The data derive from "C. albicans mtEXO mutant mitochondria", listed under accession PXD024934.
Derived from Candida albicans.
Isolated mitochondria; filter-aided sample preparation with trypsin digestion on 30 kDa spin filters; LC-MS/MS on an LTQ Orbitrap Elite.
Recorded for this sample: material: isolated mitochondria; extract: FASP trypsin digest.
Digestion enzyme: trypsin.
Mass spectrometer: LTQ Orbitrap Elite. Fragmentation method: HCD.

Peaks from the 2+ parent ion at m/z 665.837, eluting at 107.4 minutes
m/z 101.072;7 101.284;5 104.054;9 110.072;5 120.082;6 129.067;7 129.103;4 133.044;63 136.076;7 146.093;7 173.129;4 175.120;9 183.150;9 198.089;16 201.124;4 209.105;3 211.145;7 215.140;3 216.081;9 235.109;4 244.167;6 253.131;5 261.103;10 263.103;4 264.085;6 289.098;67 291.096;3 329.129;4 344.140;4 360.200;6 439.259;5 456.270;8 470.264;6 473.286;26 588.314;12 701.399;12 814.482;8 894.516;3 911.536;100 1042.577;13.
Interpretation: GAC(cam)MPLLDLGQR (almost certain)
Calculated mass: 1329.6533 Da
Matched intensity: 77%
Bond coverage: 9 of 11
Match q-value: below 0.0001
Taxon: Candida albicans
Precursor neutral mass: 1329.659 Da
Peaks accounted for:
- a2, 101.072
- Imm-M, 104.054
- b2, 129.067
- Imm-C(cam), 133.044
- y1, 175.120
- internal-PL-CO, 183.150
- internal-PL, 211.145
- a3, 261.103
- b3, 289.098
- y3, 360.200
- internal-PLLD, 439.259
- y8²⁺, 456.270
- y4, 473.286
- y5, 588.314
- y6, 701.399
- y7, 814.482
- y8-NH3, 894.516
- y8, 911.536
- y9, 1042.577